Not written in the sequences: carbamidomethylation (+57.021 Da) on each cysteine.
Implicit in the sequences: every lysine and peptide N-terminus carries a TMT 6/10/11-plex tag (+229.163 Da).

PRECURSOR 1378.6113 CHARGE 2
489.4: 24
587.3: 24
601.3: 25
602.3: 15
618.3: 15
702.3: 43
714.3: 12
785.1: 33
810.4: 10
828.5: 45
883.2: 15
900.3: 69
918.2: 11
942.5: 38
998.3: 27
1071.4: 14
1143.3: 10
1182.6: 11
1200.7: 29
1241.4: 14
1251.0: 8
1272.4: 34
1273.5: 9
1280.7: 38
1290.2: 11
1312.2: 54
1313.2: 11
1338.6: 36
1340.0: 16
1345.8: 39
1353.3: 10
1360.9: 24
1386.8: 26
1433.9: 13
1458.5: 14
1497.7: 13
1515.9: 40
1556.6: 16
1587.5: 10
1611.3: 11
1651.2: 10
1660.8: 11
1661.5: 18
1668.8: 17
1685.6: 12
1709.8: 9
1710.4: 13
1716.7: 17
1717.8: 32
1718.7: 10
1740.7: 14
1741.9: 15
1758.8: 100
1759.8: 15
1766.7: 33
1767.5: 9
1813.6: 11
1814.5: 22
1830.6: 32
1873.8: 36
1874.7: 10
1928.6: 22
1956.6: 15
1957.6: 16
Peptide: NGGEDT[+79.9663]DNEEGEEENPLEIK
Certainty: 0.99
Elemental formula: C104[13C]8H177N26[15N]2O50P | Error: -1.3 ppm | Cleavages seen: 12 of 19 | Organism: Homo sapiens | Residues whose order the peaks leave open: N1-E4, N8-E9, G11-E12, P16-L17, I19-K20
Peaks accounted for:
m/z 489.4: y2
m/z 587.3: b4
m/z 601.3: y3-NH3
m/z 618.3: y3
m/z 702.3: b5
m/z 785.1: b6-H3PO4
m/z 828.5: y5
m/z 883.2: b6
m/z 900.3: b7-H3PO4
m/z 942.5: y6
m/z 998.3: b7
m/z 1071.4: y7
m/z 1143.3: b9-H3PO4
m/z 1182.6: y8-H2O
m/z 1200.7: y8
m/z 1241.4: b9
m/z 1272.4: b10-H3PO4
m/z 1273.5: b10-H3PO4 M+1
m/z 1353.3: b10-NH3
m/z 1386.8: y10
m/z 1458.5: b12-H3PO4
m/z 1497.7: y11-H2O
m/z 1515.9: y11
m/z 1556.6: b12
m/z 1587.5: b13-H3PO4
m/z 1685.6: b13
m/z 1716.7: b14-H3PO4
m/z 1758.8: y13
m/z 1759.8: y13 M+1
m/z 1814.5: b14
m/z 1830.6: b15-H3PO4
m/z 1873.8: y14
m/z 1874.7: y14 M+1
m/z 1928.6: b15

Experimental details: The specimen is from Homo sapiens. Conditions of this sample: strain: HEK293T; material: cells; extract: phosphopeptide enrichment (Fe-NTA); fraction: 2. Proteins were digested with trypsin. Acquisition: CID on Orbitrap Fusion Lumos. Low-resolution MS/MS; allow 0.5 m/z on fragment masses.